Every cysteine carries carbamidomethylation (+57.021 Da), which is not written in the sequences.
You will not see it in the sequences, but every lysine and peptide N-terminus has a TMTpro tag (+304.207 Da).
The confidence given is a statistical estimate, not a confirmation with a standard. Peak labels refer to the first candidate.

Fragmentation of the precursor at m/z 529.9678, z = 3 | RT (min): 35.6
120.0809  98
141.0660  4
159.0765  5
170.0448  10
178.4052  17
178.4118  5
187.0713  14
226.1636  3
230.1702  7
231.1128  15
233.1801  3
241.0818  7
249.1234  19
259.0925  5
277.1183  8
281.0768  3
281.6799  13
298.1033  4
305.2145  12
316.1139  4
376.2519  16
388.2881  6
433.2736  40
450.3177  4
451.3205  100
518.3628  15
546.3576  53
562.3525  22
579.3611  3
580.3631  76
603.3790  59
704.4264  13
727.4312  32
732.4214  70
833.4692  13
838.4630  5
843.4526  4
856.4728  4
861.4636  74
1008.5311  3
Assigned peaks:
120.0809: Imm-F
159.0765: int(GE-CO)
187.0713: int(GE)
226.1636: y1++
241.0818: int(EE-H2O)
249.1234: int(EF-CO)
259.0925: int(EE)
277.1183: int(EF)
281.6799: y2-H2O++
298.1033: int(GEE-H2O)
305.2145: tag ion
316.1139: int(GEE)
376.2519: b1+
433.2736: b2+
451.3205: y1+
518.3628: a3+
546.3576: b3+
562.3525: y2-H2O+
580.3631: y2+
603.3790: b4+
704.4264: a5+
727.4312: y3+
732.4214: b5+
833.4692: a6+
838.4630: y4-H2O+
843.4526: b6-H2O+
856.4728: y4+
861.4636: b6+
1008.5311: b7+
Match: AGLGEEFEK
Conf.: high, 99%
Modifications: only the fixed ones
Molecular formula: C59[13C]14H116N12[15N]4O22
Mass error: +0.9 ppm
Explained intensity: 91%
Cleavages seen: 8 of 8
Measured neutral mass: 1586.882 Da

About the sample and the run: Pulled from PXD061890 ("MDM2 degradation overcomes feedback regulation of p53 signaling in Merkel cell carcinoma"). Organism(s): Homo sapiens. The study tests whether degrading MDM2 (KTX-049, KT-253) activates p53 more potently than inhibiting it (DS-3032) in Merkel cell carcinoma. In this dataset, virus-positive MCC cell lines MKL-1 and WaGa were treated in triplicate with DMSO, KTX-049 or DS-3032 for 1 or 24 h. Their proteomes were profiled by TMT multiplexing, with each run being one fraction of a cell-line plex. enzyme=trypsin. Fragment spectra were generated by HCD and measured on Orbitrap Fusion Lumos.